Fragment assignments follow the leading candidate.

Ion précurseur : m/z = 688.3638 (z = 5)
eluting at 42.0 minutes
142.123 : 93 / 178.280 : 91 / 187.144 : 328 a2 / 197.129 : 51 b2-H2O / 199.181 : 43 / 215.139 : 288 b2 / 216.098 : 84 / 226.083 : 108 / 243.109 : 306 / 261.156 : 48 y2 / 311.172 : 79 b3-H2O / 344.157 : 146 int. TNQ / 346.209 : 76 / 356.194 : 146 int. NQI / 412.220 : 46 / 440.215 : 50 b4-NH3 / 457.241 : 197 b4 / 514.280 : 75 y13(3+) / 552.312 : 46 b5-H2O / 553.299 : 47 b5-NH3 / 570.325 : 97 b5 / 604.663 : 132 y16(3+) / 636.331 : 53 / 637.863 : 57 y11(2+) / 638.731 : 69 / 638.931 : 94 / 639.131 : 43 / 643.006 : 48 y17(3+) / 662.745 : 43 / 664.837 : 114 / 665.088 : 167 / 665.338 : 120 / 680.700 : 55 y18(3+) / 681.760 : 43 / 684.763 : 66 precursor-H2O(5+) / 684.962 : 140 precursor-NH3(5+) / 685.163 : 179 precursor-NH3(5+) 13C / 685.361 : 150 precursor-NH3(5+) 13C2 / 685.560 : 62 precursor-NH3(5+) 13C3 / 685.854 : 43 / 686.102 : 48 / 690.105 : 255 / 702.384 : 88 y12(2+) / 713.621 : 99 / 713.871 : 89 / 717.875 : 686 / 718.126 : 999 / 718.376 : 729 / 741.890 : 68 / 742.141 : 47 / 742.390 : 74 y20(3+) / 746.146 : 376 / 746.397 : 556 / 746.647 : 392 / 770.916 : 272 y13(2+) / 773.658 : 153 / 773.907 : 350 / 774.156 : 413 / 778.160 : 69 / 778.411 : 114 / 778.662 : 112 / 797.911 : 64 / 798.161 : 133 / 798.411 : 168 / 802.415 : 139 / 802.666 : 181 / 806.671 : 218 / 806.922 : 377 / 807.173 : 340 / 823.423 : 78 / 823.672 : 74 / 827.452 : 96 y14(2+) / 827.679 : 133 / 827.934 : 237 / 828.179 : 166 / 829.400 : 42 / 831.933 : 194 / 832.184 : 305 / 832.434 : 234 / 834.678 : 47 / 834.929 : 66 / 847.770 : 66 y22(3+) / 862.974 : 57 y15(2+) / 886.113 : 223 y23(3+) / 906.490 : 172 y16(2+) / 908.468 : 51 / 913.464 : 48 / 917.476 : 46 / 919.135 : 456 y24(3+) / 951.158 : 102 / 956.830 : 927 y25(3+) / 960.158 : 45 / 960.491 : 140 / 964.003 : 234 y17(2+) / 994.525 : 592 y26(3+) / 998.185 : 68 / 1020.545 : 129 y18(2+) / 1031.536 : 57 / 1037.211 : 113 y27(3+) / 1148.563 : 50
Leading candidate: ITNQILVDRC(+57.02)GQLDSALHEATSRVRTLENK
Probability: 99%
Molecular formula: C143H245N47O49S
Bonds covered: 17 of 29
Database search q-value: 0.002

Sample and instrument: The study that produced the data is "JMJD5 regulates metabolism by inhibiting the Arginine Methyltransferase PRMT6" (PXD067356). Organisms in this study: Homo sapiens and Mus musculus. The proteins underwent trypsin digestion. Which instrument and fragmentation? Orbitrap Fusion Lumos and HCD.